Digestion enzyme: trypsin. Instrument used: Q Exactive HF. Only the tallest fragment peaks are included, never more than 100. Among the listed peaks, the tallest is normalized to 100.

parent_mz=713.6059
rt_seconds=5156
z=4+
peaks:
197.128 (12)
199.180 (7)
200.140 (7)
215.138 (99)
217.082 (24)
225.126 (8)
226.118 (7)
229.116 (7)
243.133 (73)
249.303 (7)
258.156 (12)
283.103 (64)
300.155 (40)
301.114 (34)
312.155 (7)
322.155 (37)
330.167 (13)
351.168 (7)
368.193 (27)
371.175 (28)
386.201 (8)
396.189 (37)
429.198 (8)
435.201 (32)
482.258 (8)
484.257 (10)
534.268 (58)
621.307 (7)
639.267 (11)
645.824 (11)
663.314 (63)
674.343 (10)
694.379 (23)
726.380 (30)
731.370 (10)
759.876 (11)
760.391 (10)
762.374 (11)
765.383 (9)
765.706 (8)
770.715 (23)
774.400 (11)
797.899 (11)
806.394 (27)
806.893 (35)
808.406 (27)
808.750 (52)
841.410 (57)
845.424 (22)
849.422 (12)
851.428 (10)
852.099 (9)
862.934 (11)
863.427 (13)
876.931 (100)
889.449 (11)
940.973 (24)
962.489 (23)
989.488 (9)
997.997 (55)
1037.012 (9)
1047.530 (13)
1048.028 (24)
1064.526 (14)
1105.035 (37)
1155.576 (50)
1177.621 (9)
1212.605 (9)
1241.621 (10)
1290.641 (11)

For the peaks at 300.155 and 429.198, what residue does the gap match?
The gap is 129.043, which matches glutamate (E), residue mass 129.043.

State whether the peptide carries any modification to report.
None.

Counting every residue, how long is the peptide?
It has 25 residues.

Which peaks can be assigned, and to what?
435.201 = y3 +MER | 534.268 = y4 +V | 663.314 = y5 +E | 762.374 = y6 +V | 849.422 = y7 +S | 962.489 = y8 +L | 1290.641 = y11 +RGD | 645.824 = y11++ | 759.876 = y13++ +LD | 841.410 = y14++ +Y | 876.931 = y15++ +A | 940.973 = y16++ +K | 997.997 = y17++ +N | 1047.530 = y18++ +V | 1105.035 = y19++ +D | 1155.576 = y20++ +T | 770.715 = y20+++ | 808.406 = y21+++ +I | 851.428 = y22+++ +E | 300.155 = b3 +GEL | 429.198 = b4 +E | 989.488 = y17-NH3++ | 1037.012 = b19-NH3++ | 197.128 = int IT-H2O | 200.140 = int KA | 215.138 = int IT | 217.082 = int TD | 229.116 = int LD | 243.133 = int EL | 312.155 = int ITD-H2O | 330.167 = int ITD | 1048.028 = y18++ iso1

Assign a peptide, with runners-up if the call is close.
- GELEITDVNKAYLDRGDLSVEVMER - very high

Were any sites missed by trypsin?
The enzyme failed to cut after K10 and R15, giving a count of 2.

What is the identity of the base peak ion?
Identity of m/z 876.931: y15++ - the last 15 residues (AYLDRGDLSVEVMER), charge 2+.

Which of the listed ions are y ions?
y3, y4, y5, y6, y7, y8, y11, y13, y14, y15, y16, y17, y18, y19, y20, y21 and y22.

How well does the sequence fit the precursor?
Using the theoretical m/z of 713.6090, one obtains an error of -4.4 ppm.